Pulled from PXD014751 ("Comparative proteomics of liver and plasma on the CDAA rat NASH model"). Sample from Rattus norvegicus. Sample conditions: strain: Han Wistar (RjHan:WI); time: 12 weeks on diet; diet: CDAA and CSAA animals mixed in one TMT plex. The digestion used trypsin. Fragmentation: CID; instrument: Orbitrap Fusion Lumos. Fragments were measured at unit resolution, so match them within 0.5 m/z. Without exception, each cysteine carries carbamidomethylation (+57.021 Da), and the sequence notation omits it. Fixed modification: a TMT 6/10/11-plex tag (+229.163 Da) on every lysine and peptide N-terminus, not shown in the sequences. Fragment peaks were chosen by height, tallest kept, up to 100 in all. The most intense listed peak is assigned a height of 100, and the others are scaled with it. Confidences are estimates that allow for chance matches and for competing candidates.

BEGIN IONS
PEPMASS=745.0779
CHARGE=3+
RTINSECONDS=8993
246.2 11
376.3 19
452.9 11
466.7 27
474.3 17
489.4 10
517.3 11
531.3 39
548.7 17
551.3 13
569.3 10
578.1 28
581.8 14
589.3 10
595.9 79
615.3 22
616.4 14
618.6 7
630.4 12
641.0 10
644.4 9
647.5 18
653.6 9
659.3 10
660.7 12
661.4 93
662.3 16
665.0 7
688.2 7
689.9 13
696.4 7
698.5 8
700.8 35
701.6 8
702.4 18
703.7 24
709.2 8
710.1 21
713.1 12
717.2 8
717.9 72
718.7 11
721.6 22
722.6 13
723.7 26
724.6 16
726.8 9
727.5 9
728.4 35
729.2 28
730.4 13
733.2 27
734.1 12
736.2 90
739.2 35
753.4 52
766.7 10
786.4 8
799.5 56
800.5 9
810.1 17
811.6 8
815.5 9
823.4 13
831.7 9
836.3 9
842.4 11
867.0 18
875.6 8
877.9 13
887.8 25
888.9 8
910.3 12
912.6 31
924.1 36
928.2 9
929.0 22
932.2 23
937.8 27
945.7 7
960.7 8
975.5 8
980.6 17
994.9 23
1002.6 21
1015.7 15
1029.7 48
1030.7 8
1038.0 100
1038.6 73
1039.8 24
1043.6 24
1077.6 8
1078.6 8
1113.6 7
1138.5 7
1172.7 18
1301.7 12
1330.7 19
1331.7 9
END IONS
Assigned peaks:
m/z 531.3: b5++
m/z 595.9: b6++
m/z 615.3: y5+
m/z 661.4: b7++
m/z 688.2: a2+
m/z 698.5: b2-H2O+
m/z 717.9: b8++
m/z 728.4: y6+
m/z 739.2: precursor-H2O+++
m/z 753.4: b9++
m/z 799.5: y7+
m/z 800.5: y7+ isotope
m/z 810.1: b10++
m/z 867.0: b11++
m/z 912.6: y8+
m/z 924.1: b12++
m/z 980.6: b13++
m/z 1043.6: y9+ or b5-H2O+
m/z 1172.7: y10+ or b6-H2O+
m/z 1301.7: y11+
Candidate: EKSEEEMLAINNIVR [0.99]
PTMs: only the fixed ones
Theoretical neutral mass: 2232.2190 Da
Precursor error: -3.2 ppm
Intensity explained: 33%
Backbone bonds with an ion: 10 of 14
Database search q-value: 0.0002
Taxon: Rattus norvegicus
Order taken from the database: E1-E4, V14-R15